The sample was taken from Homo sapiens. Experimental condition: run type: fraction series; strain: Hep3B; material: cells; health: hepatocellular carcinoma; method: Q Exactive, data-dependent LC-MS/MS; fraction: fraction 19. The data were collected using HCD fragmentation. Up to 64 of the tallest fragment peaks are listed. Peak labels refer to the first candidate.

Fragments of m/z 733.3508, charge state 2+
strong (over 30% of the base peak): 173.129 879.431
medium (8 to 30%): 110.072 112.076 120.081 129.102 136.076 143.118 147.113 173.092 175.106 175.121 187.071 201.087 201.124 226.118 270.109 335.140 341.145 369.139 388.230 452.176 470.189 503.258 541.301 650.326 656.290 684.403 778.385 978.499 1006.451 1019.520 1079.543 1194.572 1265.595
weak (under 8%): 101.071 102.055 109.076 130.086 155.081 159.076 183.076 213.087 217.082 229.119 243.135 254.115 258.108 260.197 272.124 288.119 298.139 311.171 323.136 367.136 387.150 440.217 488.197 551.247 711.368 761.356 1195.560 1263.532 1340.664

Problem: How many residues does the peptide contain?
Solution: 13 residues.

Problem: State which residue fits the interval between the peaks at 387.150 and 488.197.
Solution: Observed 101.047, residue mass 101.048, matched to threonine (T).

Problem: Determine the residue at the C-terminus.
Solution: R, arginine.

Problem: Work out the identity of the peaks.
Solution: 175.121 y1 +R; 388.230 y3 +NV; 503.258 y4 +D; 650.326 y5 +F; 778.385 y6 +Q; 879.431 y7 +T; 440.217 y7^2+; 978.499 y8 +V; 1079.543 y9 +T; 1194.572 y10 +D; 201.087 b2 +EA; 272.124 b3 +A; 387.150 b4 +D; 488.197 b5 +T; 761.356 y6-NH3; 183.076 b2-H2O; 254.115 b3-H2O; 369.139 b4-H2O; 470.189 b5-H2O; 102.055 a1; 173.092 a2; 159.076 internal-AD-CO; 173.129 internal-TV-CO; 187.071 internal-AD; 201.124 internal-TV; 217.082 internal-DT; 258.108 internal-AAD; 270.109 internal-ADT-H2O; 288.119 internal-ADT; 101.071 immonium Q; 120.081 immonium F

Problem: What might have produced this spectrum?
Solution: EAADTVTQFDNVR
Assignment confidence: 99%